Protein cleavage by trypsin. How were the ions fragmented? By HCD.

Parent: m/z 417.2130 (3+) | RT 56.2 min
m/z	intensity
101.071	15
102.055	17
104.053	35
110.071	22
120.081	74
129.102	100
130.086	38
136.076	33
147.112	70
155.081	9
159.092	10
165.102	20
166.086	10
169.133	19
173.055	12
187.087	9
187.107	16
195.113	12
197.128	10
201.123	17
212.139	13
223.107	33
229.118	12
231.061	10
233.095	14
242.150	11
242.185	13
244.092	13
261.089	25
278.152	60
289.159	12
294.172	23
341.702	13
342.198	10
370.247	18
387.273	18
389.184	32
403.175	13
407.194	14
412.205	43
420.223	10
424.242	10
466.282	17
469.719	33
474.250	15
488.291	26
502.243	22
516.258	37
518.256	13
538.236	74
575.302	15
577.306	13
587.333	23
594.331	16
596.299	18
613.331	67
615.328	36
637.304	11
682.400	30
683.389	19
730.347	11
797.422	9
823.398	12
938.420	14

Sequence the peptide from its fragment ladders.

Given a precursor m/z of 417.2130 and a charge of 3+, the neutral mass equals 1248.617 Da.

y ladder (C-terminus first), start = water + proton (19.018):
y1 147.112: +128.094 = K
y2 278.152: +131.040 = M
y3 407.194: +129.042 = E
y4 538.236: +131.042 = M
y5 637.304: +99.068 = V
Final y -> MH+: 612.32 = a gap (residues unknown)

b ladder from the N-terminus, baseline proton = 1.007:
b2 242.185: +241.178 = maybe K + L/I; order not shown
b3 370.247: +128.062 = Q
b5 613.331: +243.084 = maybe D + Q, or E + N, or G + W; order not shown

Together the steps give <gap 241.178>Q<gap 243.084>VMEMK, with each open stretch written as its mass.

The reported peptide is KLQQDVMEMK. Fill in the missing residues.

241.178: KL, 241.179 by calculation
243.084: QD, 243.086 by calculation
Whole peptide: calculated 1248.621 Da, measured 1248.617.

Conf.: 99%
Interpreted peaks: 129.102: y1-H2O; 538.236: y4; 147.112: y1; 613.331: b5; 278.152: y2; 130.086: y1-NH3; 104.053: imm M; 389.184: y3-H2O; 596.299: b5-NH3; 370.247: b3; 102.055: imm E; 101.071: imm Q; 407.194: y3; 242.185: b2; 637.304: y5